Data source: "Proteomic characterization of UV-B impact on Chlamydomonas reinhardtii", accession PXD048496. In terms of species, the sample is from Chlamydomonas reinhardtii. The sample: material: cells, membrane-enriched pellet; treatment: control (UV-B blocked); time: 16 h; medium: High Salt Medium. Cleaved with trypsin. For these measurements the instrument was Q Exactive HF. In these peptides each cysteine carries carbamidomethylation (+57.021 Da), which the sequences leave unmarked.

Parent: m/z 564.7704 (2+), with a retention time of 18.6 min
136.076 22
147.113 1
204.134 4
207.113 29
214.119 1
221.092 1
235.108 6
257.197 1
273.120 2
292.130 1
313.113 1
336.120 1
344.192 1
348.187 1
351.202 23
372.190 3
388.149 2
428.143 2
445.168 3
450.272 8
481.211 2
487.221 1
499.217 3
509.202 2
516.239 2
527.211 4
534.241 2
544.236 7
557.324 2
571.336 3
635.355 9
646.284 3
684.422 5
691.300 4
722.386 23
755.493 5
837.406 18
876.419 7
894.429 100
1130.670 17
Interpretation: AYGDSANVFGK
Reliability: almost certain, 99%
Also possible: n/a
Modifications: none
Precursor error: +1.3 ppm
Explained intensity: 78%
Bond coverage: 8 of 10
Protein: Oxygen-evolving enhancer protein 2, chloroplastic (PSBP, P11471)
Position in protein: 58-68
Protein's organism: Chlamydomonas reinhardtii
Precursor neutral mass: 1127.526 Da
Specificity: one end was not made by the enzyme
Order taken from the database: A1-Y2, A6-N7
Ions assigned: imm Y = 136.076 | y1 = 147.113 | y2 = 204.134 | a2 = 207.113 | int. NV = 214.119 | int. YG = 221.092 | b2 = 235.108 | int. SAN = 273.120 | b3 = 292.130 | int. YGD = 336.120 | y3 = 351.202 | int. SANV = 372.190 | int. DSAN = 388.149 | y4 = 450.272 | y6 = 635.355 | y7 = 722.386 | y8 = 837.406 | y9-H2O = 876.419 | y9 = 894.429